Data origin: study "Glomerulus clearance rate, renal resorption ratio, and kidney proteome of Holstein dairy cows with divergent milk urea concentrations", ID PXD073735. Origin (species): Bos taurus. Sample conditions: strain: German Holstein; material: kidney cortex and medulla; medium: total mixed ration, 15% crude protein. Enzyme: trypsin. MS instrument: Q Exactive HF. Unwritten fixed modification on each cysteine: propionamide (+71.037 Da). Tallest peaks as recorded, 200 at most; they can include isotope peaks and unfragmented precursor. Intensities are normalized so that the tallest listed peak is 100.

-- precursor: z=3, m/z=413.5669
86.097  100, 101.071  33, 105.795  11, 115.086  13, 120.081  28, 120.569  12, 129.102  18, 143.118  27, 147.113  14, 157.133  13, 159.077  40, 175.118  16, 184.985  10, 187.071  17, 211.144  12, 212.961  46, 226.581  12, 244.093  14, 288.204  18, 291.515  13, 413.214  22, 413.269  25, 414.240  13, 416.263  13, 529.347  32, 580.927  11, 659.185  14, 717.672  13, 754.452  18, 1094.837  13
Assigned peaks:
ion	m/z
y_1	175.118
y_2	288.204
y_3	416.263
y_4	529.347
y_6	754.452
b_2	187.071
b_3	244.093
a_2	159.077
imm L/I	86.097
imm Q	101.071
First choice: DAGIQPQLQIR
Certainty: 99%
Runners-up: nothing close
PTMs: none | Calculated monoisotopic mass: 1237.6779 Da | Precursor mass error: +0.8 ppm | Share of listed intensity explained: 47% | Bonds covered: 7 of 10 | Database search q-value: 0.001 | Protein match: Hypoxia up-regulated protein 1 (HYOU1, A0A3Q1MJM1)